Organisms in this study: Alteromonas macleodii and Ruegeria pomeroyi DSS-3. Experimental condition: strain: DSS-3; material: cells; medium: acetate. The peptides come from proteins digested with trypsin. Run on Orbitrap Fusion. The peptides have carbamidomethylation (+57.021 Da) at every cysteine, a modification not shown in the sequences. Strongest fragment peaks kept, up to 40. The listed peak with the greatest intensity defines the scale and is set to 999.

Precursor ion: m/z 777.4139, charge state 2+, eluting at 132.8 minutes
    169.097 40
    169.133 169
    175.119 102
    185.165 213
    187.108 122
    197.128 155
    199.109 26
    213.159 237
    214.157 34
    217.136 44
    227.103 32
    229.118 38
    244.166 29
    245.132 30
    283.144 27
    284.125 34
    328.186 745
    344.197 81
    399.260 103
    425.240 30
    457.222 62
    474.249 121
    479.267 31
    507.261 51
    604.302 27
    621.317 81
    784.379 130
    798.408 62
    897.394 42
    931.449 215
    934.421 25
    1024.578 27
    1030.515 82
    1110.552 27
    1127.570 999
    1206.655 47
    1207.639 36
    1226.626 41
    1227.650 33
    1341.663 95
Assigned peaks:
175.119  y1 +R
474.249  y4 +PAM
621.317  y5 +F
784.379  y6 +Y
931.449  y7 +F
1030.515  y8 +V
1127.570  y9 +P
1226.626  y10 +V
1341.663  y11 +D
213.159  b2 +VL
328.186  b3 +D
457.222  y4-NH3
1110.552  y9-NH3
185.165  a2
169.097  int PA
169.133  int VP-CO
197.128  int VP
229.118  int LD
344.197  int PVF
425.240  int LDVP
507.261  int PVFY
Putative IDs:
- VLDVPVFYFPAMR (99%)
Molecular formula: C76H112N16O17S
Theoretical neutral mass: 1552.8112 Da
Precursor error: +1.3 ppm
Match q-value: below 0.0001
Residues the ladder does not order: V1-L2, P10-M12